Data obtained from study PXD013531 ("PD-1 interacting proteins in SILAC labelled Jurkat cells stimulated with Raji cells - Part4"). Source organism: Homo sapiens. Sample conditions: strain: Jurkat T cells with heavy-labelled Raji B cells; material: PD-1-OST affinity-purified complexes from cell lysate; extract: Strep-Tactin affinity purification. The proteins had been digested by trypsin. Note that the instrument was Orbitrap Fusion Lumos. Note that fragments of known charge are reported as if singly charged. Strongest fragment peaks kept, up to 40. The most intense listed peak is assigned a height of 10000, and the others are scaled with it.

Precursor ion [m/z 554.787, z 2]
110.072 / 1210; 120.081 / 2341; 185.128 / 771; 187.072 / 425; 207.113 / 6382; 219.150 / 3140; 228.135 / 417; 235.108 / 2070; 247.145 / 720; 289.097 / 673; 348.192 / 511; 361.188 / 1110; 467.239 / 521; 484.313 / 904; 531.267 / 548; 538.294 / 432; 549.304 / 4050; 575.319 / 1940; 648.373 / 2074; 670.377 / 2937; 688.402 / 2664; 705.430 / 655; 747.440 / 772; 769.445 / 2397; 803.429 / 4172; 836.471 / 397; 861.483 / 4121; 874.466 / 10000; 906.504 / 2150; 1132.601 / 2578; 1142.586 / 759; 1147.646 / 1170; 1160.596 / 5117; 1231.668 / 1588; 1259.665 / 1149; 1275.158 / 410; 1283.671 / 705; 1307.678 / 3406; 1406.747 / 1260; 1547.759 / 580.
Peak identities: y7 at 874.466 | a2 at 207.113 | y6 at 803.429 | y5 at 688.402 | F immonium at 120.081 | b2 at 235.108 | y4 at 575.319 | y1 at 185.128 | y2 at 348.192
Top candidate: SFADINLYR[+10.0083] (99%)
Formula: C44[13C]6H75N9[15N]4O15; Share of listed intensity explained: 39%; Bonds covered: 6 of 8; Protein: GTPase NRas (NRAS, P01111); Protein positions: 89-97; Measured neutral mass: 1107.559 Da